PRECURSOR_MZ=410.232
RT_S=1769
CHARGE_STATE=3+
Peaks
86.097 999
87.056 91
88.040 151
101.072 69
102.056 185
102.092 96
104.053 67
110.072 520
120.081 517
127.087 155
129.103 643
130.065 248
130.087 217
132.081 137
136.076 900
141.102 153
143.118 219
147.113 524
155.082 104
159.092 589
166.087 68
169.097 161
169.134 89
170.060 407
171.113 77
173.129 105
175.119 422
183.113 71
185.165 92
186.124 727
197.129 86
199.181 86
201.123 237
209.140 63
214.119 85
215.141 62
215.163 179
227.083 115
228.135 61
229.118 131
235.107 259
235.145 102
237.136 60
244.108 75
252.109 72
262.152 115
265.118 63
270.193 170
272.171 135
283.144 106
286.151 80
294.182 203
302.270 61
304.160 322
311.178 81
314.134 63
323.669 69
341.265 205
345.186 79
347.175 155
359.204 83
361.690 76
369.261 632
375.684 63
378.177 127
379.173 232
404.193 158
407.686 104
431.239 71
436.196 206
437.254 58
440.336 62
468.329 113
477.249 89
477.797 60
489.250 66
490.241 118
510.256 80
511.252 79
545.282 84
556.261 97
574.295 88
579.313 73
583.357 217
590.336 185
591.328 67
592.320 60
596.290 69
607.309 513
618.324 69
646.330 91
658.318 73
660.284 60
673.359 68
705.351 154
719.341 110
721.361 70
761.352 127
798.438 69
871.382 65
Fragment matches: [(147.113, "y1 +K"), (294.182, "y2 +F"), (431.239, "y3 +H"), (545.282, "y4 +N"), (646.330, "y5 +T"), (323.669, "y5²⁺"), (761.352, "y6 +D"), (270.193, "b2 +RL"), (369.261, "b3 +V"), (468.329, "b4 +V"), (583.357, "b5 +D"), (798.438, "b7 +TN"), (129.103, "y1-H2O"), (130.087, "y1-NH3"), (127.087, "b2-NH3²⁺"), (341.265, "a3"), (440.336, "a4"), (86.097, "imm(L/I)"), (87.056, "imm(N)"), (88.040, "imm(D)"), (110.072, "imm(H)"), (120.081, "imm(F)")]
Top hit: RLVVDTNHFK
Chance of being right: 99%
Close rivals: none close
Theoretical neutral mass: 1227.6724 Da
Matched intensity: 34%
Backbone bonds with an ion: 8 of 9
Protein: Allantoicase domain-containing protein (Esi_0136_0082, D7FJU1)
Residues: 288-297
Taxon: Ectocarpus siliculosus
Observed mass: 1227.674 Da

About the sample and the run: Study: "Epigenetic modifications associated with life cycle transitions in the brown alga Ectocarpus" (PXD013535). This one is from Ectocarpus siliculosus. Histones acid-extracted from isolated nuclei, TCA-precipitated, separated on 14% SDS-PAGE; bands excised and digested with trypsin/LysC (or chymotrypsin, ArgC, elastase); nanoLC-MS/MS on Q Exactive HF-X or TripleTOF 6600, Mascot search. Recorded for this sample: strain: Ec32; material: histones from isolated nuclei; extract: acid-extracted histones, SDS-PAGE gel band, protease digest. The peptides come from proteins digested with trypsin. Precursors were fragmented using HCD; instrument: Q Exactive HF-X.